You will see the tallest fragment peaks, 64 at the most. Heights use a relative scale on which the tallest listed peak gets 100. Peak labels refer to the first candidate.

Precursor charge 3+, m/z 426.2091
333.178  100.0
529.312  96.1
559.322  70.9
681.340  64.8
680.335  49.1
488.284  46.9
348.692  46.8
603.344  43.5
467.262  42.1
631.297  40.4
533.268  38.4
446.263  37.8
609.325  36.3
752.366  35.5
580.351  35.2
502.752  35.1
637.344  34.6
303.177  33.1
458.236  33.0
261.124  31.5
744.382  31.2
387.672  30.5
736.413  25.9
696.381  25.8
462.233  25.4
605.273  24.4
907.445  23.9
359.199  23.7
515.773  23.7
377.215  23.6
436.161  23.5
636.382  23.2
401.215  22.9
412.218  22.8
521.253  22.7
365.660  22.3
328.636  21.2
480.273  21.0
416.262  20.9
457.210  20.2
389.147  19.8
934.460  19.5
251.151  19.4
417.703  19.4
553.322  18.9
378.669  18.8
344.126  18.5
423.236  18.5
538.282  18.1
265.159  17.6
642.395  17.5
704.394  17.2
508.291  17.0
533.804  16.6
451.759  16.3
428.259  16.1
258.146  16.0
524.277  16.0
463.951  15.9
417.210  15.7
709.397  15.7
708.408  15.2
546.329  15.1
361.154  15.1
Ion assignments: 265.159 [y4^2+] | 451.759 [y7^2+] | 480.273 [y8^2+] | 529.312 [y4] | 642.395 [y5]
Suggested sequence: SDDGPYLPERK [0.90]
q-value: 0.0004
Source protein: Serine/threonine kinase family protein (MXAN_0018, Q1DGC2)
Location: 350-360
Species: Myxococcus xanthus
Order taken from the database: S1-D3, P5-Y6, P8-K11

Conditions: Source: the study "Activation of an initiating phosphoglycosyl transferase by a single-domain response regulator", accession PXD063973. Species sampled: Myxococcus xanthus DK 1622. Sample details: strain: DK1622 background; material: cells. Protease: trypsin. The fragmentation method was HCD, and the measurements were made on Orbitrap Exploris 480.